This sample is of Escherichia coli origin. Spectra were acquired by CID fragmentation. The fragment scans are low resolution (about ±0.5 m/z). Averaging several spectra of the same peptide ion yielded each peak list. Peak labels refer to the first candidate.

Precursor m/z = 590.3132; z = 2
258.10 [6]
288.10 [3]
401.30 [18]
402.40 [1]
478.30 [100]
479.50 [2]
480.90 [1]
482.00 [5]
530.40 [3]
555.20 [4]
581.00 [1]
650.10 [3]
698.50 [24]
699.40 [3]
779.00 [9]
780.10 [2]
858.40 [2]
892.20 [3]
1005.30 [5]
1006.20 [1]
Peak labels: 288.10 y2 +LR | 401.30 y3 +L | 530.40 y4 +E | 698.50 y6 +PA | 478.30 y8²⁺ +PC[Carbamidomethyl] | 482.00 b4 | 650.10 b6 +PA | 779.00 b7 +E | 892.20 b8 +L | 1005.30 b9 +L | 402.40 y3 iso1 | 699.40 y6 iso1 | 780.10 b7 iso1 | 1006.20 b9 iso1
Likeliest peptide: Q[Gln->pyro-Glu]LPC[Carbamidomethyl]PAELLR (0.99)
Modified residues: cyclisation to pyroglutamate on Q1 and carbamidomethylation on C4
Theoretical neutral mass: 1178.6118 Da
Matched intensity: 92%
Bond coverage: 6 of 9
Source protein: Tryptophanase (tnaA, P0A853)
Residues: 410-419
Stretches of unproven order: Q1-L2, P3-C4, P5-A6